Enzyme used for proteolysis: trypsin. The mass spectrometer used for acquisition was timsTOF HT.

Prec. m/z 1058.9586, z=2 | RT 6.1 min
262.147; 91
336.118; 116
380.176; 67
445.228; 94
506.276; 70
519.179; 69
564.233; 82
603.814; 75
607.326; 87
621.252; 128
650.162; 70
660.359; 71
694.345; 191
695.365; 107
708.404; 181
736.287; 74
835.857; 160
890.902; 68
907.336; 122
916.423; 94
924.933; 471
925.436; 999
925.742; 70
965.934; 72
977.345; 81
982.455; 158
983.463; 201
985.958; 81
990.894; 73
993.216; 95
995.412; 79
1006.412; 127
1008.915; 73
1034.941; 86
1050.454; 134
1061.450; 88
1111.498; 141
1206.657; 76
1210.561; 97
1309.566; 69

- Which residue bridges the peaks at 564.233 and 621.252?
  The step is 57.019; glycine (G) has residue mass 57.021 and matches it.

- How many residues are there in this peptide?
  Residue count: 20.

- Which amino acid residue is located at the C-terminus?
  R, that is, arginine.

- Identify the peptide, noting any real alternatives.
  #1 YGDLN[+0.9840]GDGNVNSTDSTLMSR [95%]

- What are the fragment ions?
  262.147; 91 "y2"
336.118; 116 "b3"
380.176; 67 "none"
445.228; 94 "none"
506.276; 70 "y4"
519.179; 69 "none"
564.233; 82 "b5"
603.814; 75 "none"
607.326; 87 "y5"
621.252; 128 "b6"
650.162; 70 "none"
660.359; 71 "none"
694.345; 191 "y6"
695.365; 107 "none"
708.404; 181 "none"
736.287; 74 "b7"
835.857; 160 "none"
890.902; 68 "none"
907.336; 122 "b9"
916.423; 94 "none"
924.933; 471 "none"
925.436; 999 "none"
925.742; 70 "none"
965.934; 72 "none"
977.345; 81 "none"
982.455; 158 "none"
983.463; 201 "none"
985.958; 81 "none"
990.894; 73 "none"
993.216; 95 "none"
995.412; 79 "none"
1006.412; 127 "b10"
1008.915; 73 "none"
1034.941; 86 "none"
1050.454; 134 "parent-17^2"
1061.450; 88 "none"
1111.498; 141 "y10"
1206.657; 76 "none"
1210.561; 97 "y11"
1309.566; 69 "none"

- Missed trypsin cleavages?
  No, none.